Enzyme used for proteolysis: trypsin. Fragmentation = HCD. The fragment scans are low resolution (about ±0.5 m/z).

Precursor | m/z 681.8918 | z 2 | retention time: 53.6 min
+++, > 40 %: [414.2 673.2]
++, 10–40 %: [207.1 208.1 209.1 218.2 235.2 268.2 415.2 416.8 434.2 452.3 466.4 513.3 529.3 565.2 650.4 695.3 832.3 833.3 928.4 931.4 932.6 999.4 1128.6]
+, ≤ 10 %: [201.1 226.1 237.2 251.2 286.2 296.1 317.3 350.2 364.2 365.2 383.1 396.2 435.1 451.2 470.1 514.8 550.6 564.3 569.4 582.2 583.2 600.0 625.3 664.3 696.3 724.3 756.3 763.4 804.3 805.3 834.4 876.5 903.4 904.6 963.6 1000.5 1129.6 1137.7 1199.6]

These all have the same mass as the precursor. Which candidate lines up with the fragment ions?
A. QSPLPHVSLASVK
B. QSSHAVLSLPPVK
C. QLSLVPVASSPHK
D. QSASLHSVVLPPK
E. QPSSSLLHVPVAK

E, i.e. QPSSSLLHVPVAK. Matches among the b and y ions: 0 for A, 0 for B, 0 for C, 1 for D and 12 for E.

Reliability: 99%
Assignments: y2-NH3 = 201.1, y2 = 218.2, b2 = 226.1, b3-NH3 = 296.1, y3 = 317.3, b4-NH3 = 383.1, y4-H2O = 396.2, y4 = 414.2, y4 isotope = 415.2, b5-NH3 = 470.1, y5 = 513.3, y11 2+ = 569.4, b6-H2O = 582.2, b6-NH3 = 583.2, y6 = 650.4, p-H2O 2+ = 673.2, b7-H2O = 695.3, y7 = 763.4, b8-H2O = 832.3, b8-NH3 = 833.3, b8-NH3 isotope = 834.4, y8 = 876.5, b9-H2O = 931.4, y9 = 963.6, b11-NH3 = 1128.6, b11-NH3 isotope = 1129.6, y11 = 1137.7, b12-NH3 = 1199.6